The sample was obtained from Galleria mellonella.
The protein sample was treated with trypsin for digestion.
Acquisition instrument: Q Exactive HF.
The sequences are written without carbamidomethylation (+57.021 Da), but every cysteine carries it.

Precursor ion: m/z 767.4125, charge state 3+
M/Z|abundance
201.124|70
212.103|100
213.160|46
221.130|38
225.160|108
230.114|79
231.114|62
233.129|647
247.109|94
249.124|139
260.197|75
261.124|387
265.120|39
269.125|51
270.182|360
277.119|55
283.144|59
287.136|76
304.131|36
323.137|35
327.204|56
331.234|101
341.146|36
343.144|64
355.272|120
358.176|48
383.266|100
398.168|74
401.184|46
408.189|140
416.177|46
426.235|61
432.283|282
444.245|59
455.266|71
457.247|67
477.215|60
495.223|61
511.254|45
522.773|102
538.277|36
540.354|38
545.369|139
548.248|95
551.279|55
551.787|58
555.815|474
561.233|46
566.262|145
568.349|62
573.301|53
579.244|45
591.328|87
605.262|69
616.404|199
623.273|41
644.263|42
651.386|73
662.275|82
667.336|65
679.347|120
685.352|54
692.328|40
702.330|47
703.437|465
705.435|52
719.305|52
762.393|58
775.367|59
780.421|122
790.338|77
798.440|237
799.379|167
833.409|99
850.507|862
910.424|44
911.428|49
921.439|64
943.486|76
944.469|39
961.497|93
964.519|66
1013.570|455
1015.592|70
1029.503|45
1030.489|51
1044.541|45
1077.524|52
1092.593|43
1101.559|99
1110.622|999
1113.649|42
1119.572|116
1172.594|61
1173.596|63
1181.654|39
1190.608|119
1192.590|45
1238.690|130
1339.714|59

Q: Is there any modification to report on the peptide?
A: No reportable modification.

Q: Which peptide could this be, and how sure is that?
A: IGVIGGATEYTGAPYFSAITALK (prob. 0.99)

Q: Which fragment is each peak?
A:
212.103	internal-GAT-H2O
213.160	internal-VI
230.114	internal-GAT
233.129	internal-PY-CO
247.109	internal-YT-H2O
260.197	y2
261.124	internal-PY
265.120	internal-YT
270.182	b3
287.136	internal-GGAT
327.204	internal-GVIG
331.234	y3
355.272	a4
383.266	b4
432.283	y4
495.223	internal-PYFS
540.354	a7
545.369	y5
555.815	y10^2
566.262	internal-PYFSA
568.349	b7
591.328	y11^2
616.404	y6
651.386	b8-H2O
679.347	internal-PYFSAI
703.437	y7
780.421	b9-H2O
798.440	b9
850.507	y8
943.486	b10-H2O
961.497	b10
1013.570	y9
1044.541	b11-H2O
1101.559	b12-H2O
1110.622	y10
1119.572	b12
1172.594	b13-H2O
1173.596	b13-H2O iso1
1181.654	y11
1190.608	b13
1238.690	y12

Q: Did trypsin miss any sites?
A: The peptide contains none.

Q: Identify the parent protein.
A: ATP-dependent (S)-NAD(P)H-hydrate dehydratase (LOC113521864, A0A6J3C1R1), residues 75 to 97.

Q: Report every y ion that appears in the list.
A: y2, y3, y4, y5, y6, y7, y8, y9, y10, y11 and y12.

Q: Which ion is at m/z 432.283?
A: m/z 432.283 is y4: the last 4 residues (TALK), charge 1+.